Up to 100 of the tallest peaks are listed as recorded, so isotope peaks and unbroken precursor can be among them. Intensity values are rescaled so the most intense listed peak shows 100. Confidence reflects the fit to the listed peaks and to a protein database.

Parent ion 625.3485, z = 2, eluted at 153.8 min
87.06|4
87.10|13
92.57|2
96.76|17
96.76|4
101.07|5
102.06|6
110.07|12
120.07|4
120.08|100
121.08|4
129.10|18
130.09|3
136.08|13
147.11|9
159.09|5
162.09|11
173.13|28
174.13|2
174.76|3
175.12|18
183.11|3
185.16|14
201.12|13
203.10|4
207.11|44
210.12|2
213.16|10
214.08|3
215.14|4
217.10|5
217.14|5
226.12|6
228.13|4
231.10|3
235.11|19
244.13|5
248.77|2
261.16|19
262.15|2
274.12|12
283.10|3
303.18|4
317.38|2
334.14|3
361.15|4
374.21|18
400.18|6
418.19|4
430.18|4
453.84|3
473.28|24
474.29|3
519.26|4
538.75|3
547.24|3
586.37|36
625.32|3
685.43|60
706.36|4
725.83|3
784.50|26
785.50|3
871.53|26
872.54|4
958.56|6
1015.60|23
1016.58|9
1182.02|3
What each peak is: 101.07 immonium Q, 120.08 immonium F, 121.08 immonium F isotope, 175.12 y1, 185.16 internal-VI-CO, 207.11 a2, 213.16 internal-VI, 217.10 b2-H2O, 235.11 b2, 274.12 b3-H2O, 303.18 y2, 361.15 b4-H2O, 374.21 y3, 473.28 y4, 474.29 y4 isotope, 586.37 y5, 685.43 y6, 784.50 y7, 785.50 y7 isotope, 871.53 y8, 872.54 y8 isotope, 958.56 y9
Suggested sequence: FSGSSVVIVAQR, almost certain
Mods: none
Formula: C55H92N16O17
Calculated monoisotopic mass: 1248.6826 Da
Explained intensity: 59%
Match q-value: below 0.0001
Source protein: 40S ribosomal protein S7 (TRIADDRAFT_63335, B3S2P5)
Observed mass: 1248.682 Da

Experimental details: Derived from Trichoplax sp. H2. Sample conditions: material: whole animals. Proteins were subjected to digestion with trypsin. MS2 spectra: HCD, acquired on Q Exactive.